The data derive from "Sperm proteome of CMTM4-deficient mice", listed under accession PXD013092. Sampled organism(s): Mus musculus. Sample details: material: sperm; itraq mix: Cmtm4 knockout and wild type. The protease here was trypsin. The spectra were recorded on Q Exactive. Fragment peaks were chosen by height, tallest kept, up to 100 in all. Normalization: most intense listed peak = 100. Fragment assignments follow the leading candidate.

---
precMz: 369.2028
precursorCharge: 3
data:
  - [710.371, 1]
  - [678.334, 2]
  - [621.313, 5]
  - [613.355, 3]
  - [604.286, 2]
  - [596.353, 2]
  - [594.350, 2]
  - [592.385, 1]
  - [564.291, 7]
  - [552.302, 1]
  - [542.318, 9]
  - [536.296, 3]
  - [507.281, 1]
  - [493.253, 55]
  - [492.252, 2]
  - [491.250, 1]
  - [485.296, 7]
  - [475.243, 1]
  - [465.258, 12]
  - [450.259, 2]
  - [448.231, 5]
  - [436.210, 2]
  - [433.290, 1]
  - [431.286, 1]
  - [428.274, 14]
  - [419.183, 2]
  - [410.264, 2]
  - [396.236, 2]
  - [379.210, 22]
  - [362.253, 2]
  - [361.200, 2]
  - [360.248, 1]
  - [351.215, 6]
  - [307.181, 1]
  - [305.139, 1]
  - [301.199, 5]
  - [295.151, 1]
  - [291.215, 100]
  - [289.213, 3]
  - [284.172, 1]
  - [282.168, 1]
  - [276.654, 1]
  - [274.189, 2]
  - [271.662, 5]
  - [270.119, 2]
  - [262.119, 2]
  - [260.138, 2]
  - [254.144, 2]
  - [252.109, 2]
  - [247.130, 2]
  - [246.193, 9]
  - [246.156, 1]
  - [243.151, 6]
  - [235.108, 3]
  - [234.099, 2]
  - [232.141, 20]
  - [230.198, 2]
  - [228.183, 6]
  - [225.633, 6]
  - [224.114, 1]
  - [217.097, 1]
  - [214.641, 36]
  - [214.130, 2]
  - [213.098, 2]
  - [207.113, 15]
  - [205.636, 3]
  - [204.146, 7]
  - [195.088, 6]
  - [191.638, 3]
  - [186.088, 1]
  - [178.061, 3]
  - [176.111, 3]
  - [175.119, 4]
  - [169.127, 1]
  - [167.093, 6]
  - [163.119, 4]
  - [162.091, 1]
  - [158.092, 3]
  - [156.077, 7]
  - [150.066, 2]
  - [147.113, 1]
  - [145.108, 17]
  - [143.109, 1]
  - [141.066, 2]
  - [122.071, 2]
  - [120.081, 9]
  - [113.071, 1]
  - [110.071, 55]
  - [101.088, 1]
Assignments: 291.215 is y1 +K(+144.10), 428.274 is y2 +H, 214.641 is y2^2, 485.296 is y3 +G, 243.151 is y3^2, 542.318 is y4 +G, 271.662 is y4^2, 613.355 is y5 +A, 307.181 is y5^2, 232.141 is b1 +(+144.10)-S, 379.210 is b2 +F, 493.253 is b3 +N, 564.291 is b4 +A, 621.313 is b5 +G, 678.334 is b6 +G, 274.189 is y1-NH3, 410.264 is y2-H2O, 710.371 is y6-NH3, 361.200 is b2-H2O, 475.243 is b3-H2O, 604.286 is b5-NH3, 204.146 is a1, 351.215 is a2, 465.258 is a3, 536.296 is a4, 158.092 is internal-NA-CO, 167.093 is internal-GH-CO, 186.088 is internal-NA, 195.088 is internal-GH, 252.109 is internal-GGH, 262.119 is internal-FN, 110.071 is Imm-H, 120.081 is Imm-F, 145.108 is cleaved tag
Candidate peptides:
  (+144.10)-SFNAGGHK(+144.10) (near certain)
Formula: C43[13C]6H76N14[15N]2O13 | Monoisotopic mass: 1104.5920 Da | Mass error: -4.9 ppm | Matched intensity: 75% | Cleavages seen: 7 of 7 | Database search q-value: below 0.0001 | Taxon: Mus musculus | Stretches of unproven order: none